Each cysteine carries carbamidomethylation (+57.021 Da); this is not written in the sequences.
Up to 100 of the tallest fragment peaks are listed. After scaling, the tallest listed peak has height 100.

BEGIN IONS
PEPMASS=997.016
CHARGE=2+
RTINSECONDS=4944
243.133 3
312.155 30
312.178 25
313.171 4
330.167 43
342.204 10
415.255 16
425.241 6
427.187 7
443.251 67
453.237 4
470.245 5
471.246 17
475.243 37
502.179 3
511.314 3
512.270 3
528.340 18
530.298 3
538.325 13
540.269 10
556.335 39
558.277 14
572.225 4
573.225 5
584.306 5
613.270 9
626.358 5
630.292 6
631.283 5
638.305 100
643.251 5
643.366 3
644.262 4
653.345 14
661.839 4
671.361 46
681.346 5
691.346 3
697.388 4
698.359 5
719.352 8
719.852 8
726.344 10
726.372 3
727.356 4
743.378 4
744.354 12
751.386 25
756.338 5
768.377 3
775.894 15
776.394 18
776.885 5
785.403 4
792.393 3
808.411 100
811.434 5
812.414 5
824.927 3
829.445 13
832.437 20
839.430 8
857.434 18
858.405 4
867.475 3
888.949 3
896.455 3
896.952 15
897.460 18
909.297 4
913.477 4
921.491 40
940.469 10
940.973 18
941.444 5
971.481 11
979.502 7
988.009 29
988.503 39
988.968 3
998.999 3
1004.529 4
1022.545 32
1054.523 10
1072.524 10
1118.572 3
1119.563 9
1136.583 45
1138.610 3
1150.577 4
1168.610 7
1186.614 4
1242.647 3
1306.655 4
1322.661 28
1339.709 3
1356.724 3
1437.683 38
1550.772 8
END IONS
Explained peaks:
mz,ion
312.178,y2 +HR
475.243,y3 +Y
638.305,y4 +Y
751.386,y5 +I
808.411,y6 +G
921.491,y7 +L
1022.545,y8 +T
1136.583,y9 +N
1322.661,y10 +W
661.839,y10^2+
1437.683,y11 +D
719.352,y11^2+
1550.772,y12 +L
775.894,y12^2+
832.437,y13^2+ +L
896.952,y14^2+ +E
940.469,y15^2+ +S
330.167,b3 +LSE
443.251,b4 +L
556.335,b5 +L
671.361,b6 +D
857.434,b7 +W
971.481,b8 +N
1072.524,b9 +T
1242.647,b11 +LG
1004.529,y8-18
1118.572,y9-18
1119.563,y9-17
312.155,b3-18
425.241,b4-18
538.325,b5-18
653.345,b6-18
839.430,b7-18
1054.523,b9-18
1168.610,b10-17
415.255,a4
528.340,a5
643.366,a6
829.445,a7
988.009,prec-18^2+
988.503,prec-17^2+
243.133,internal-EL
342.204,internal-LLD
471.246,internal-ELLD
719.852,y11^2+ iso1
776.394,y12^2+ iso1
897.460,y14^2+ iso1
940.973,y15^2+ iso1
First choice: LSELLDWNTLGIYYHR
Estimated confidence: almost certain
Modifications: none
Elemental formula: C93H137N23O26
Calculated monoisotopic mass: 1992.0105 Da
Share of listed intensity explained: 82%
Bond coverage: 14 of 15
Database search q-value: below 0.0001
Precursor neutral mass: 1992.017 Da

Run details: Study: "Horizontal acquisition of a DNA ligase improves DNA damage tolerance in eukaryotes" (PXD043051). Taxonomy: Adineta vaga. The sample: material: whole animal soluble protein extract. Protease used: trypsin. The spectra were recorded on timsTOF Pro.